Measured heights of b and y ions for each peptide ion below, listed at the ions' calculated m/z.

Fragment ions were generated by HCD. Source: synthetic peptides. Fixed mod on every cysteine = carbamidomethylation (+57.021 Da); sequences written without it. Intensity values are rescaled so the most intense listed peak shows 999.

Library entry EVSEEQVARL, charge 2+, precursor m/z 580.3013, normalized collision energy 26
132.102 20 y1
229.118 276 b2
288.203 214 y2
293.687 7 y5²⁺
316.150 36 b3
358.208 30 y6²⁺
359.240 466 y3
422.730 19 y7²⁺
445.193 31 b4
458.309 381 y4
466.246 159 y8²⁺
514.754 40 b9²⁺
515.780 33 y9²⁺
574.235 30 b5
586.367 430 y5
702.294 25 b6
715.410 479 y6
801.362 25 b7
844.452 190 y7
872.400 8 b8
931.484 999 y8
1028.501 4 b9
1030.553 9 y9

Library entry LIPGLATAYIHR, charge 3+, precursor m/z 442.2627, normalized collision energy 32
175.119 999 y1
227.175 160 b2
381.250 98 b4
425.262 360 y3
549.806 140 y10²⁺
588.325 482 y4
659.362 354 y5
760.410 480 y6
831.447 554 y7
944.531 119 y8
1001.553 309 y9

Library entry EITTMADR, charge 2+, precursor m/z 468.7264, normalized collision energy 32
175.119 282 y1
243.134 109 b2
246.615 5 y4²⁺
290.146 83 y2
297.139 32 y5²⁺
347.663 15 y6²⁺
361.183 452 y3
492.223 650 y4
593.271 568 y5
694.319 999 y6
807.403 15 y7